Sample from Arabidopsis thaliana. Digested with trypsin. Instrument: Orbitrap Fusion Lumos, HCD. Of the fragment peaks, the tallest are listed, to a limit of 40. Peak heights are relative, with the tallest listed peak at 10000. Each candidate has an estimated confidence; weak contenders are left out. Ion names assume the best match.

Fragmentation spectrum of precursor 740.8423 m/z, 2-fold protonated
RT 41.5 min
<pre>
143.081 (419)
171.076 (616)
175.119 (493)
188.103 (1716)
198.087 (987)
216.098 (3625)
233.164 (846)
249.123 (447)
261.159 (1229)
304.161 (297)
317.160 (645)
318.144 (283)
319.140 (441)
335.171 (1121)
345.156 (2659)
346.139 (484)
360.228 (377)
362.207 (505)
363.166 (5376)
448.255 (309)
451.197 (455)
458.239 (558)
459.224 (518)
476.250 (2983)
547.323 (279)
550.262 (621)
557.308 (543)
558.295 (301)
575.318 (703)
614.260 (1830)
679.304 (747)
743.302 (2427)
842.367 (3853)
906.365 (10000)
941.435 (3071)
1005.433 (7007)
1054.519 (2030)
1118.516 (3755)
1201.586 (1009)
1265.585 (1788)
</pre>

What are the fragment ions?
175.119,y1 +R
304.161,y2 +E
451.197,y3 +M(+15.99)
614.260,y4 +Y
743.302,y5 +E
906.365,y6 +Y
1005.433,y7 +V
1118.516,y8 +L
1265.585,y9 +F
216.098,b2 +NT
363.166,b3 +F
476.250,b4 +L
575.318,b5 +V
550.262,y4-CH4SO
679.304,y5-CH4SO
842.367,y6-CH4SO
941.435,y7-CH4SO
1054.519,y8-CH4SO
1201.586,y9-CH4SO
198.087,b2-H2O
345.156,b3-H2O
346.139,b3-NH3
458.239,b4-H2O
459.224,b4-NH3
557.308,b5-H2O
558.295,b5-NH3
188.103,a2
335.171,a3
448.255,a4
547.323,a5
233.164,internal-FL-CO
249.123,internal-TF
261.159,internal-FL
360.228,internal-FLV
362.207,internal-TFL

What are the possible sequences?
NTFLVYEYM(+15.99)ER (99%)

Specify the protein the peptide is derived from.
MDIS1-interacting receptor like kinase 2 (MIK2, Q8VZG8), residues 848 to 858 (not unique: other genes encoding it, 4).

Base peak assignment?
Peak at m/z 906.365, assigned y6: the last 6 residues (YEYMER), charge 1+.